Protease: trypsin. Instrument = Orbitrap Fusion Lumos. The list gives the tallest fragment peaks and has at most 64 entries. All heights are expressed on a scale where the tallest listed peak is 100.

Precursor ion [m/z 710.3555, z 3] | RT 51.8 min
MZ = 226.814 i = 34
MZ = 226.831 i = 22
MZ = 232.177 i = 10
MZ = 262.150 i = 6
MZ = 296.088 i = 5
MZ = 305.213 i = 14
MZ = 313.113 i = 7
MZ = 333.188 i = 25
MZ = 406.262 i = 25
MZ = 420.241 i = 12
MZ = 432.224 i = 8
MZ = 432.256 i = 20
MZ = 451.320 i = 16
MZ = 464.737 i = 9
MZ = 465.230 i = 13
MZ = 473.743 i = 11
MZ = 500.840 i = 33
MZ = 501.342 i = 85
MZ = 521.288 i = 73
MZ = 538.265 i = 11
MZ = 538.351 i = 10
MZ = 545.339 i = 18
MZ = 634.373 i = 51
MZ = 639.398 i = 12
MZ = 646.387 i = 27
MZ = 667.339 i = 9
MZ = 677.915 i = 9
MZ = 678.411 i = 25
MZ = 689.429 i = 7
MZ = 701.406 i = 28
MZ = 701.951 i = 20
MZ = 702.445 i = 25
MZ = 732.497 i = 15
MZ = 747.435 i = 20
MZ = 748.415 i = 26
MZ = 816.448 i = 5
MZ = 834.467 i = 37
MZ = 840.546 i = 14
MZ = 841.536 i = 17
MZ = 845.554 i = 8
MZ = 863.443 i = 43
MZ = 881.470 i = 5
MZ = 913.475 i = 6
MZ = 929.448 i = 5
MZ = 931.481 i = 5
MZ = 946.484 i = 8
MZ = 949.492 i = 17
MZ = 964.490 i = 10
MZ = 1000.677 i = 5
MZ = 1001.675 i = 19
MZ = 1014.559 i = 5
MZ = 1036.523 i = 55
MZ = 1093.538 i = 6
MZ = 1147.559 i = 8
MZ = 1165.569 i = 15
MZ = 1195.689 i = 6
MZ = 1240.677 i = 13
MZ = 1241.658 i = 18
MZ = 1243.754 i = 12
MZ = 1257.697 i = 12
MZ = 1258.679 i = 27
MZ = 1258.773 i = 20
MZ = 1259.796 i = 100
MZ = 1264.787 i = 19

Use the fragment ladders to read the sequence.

Precursor: m/z 710.3555; charge: 3+; neutral mass: 2128.045 Da.

y series, reading in from the C-terminus, initial value water plus a proton (19.018):
y2 262.150: +243.132 = perhaps R + S (order unknown)
y3 333.188: +71.038 = A
y4 432.256: +99.068 = V
y5 545.339: +113.083 = L/I
y6 646.387: +101.048 = T
y7 747.435: +101.048 = T
y8 834.467: +87.032 = S
y9 949.492: +115.025 = D
y10 1036.523: +87.031 = S
y11 1165.569: +129.046 = E
MH+ - last y ion: 963.48 = a gap (residues unknown)

b-ion series, N-terminus onward, starting at 1.007 (a proton):
b1 406.262: +405.255 = T with the terminal +304.21
b2 521.288: +115.026 = D
b3 634.373: +113.085 = L/I
b4 748.415: +114.042 = N
b5 863.443: +115.028 = D
b6 964.490: +101.047 = T
b7 1093.538: +129.048 = E

So far the sequence reads [TMTpro]-TDLNDTESDSTTLVA[243.132], with masses in place of the unread parts. Mass does not tell L from I, so L stands for either.

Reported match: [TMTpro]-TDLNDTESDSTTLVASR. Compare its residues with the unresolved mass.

SR weighs 243.133, for the gap of 243.132.
The whole peptide comes to 2128.046 Da, against 2128.045 measured.

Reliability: 0.99
Peak annotations: {"262.150": "y(2)", "305.213": "tag ion", "333.188": "y(3)", "406.262": "b(1)", "432.256": "y(4)", "521.288": "b(2)", "545.339": "y(5)", "634.373": "b(3)", "646.387": "y(6)", "747.435": "y(7)", "748.415": "b(4)", "816.448": "y(8)-18", "834.467": "y(8)", "863.443": "b(5)", "931.481": "y(9)-18", "946.484": "b(6)-18", "949.492": "y(9)", "964.490": "b(6)", "1036.523": "y(10)", "1093.538": "b(7)", "1147.559": "y(11)-18", "1165.569": "y(11)"}